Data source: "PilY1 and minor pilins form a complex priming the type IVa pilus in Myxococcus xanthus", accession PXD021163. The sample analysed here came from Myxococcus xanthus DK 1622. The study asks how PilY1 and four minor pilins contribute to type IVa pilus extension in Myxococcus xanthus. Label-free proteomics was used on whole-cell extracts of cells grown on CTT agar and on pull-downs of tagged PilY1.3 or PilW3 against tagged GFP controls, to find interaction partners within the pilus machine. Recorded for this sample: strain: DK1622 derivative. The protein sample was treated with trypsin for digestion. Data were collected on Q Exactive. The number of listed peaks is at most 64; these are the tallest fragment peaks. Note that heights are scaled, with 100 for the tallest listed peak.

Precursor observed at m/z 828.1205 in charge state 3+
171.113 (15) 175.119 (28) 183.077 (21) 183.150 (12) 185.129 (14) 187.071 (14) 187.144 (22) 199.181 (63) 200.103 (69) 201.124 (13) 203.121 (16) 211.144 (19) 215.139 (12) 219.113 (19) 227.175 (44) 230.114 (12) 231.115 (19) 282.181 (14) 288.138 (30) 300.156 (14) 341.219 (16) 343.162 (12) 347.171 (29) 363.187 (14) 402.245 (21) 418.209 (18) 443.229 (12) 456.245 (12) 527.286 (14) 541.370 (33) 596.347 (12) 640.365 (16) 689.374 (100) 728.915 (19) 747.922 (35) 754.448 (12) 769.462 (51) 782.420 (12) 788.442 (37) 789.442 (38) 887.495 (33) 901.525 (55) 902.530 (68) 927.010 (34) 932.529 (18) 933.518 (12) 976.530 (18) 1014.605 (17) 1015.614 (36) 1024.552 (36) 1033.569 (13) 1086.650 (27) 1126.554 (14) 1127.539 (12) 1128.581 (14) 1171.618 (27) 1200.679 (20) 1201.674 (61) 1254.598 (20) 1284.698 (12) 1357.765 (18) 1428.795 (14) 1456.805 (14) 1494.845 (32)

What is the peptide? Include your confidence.
AQFALVTQEPLLFHGTVLDNLR
Estimated probability: 99%

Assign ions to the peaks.
y1: 175.119
b2-NH3: 183.077
b2: 200.103
LDN internal: 343.162
b3: 347.171
y3: 402.245
b4: 418.209
LDNL internal: 456.245
y13++: 747.922
y8: 887.495
b17++: 927.010
y17++: 976.530
y9: 1024.552
y10: 1171.618
y11: 1284.698
y13: 1494.845

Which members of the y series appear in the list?
y1, y3, y8, y9, y10, y11, y13 and y17.

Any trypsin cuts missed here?
It has none.

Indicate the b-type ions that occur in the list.
b2, b3, b4 and b17.

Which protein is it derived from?
ABC transporter, permease/ATP-binding protein (MXAN_4716, Q1D395), residues 423 to 444.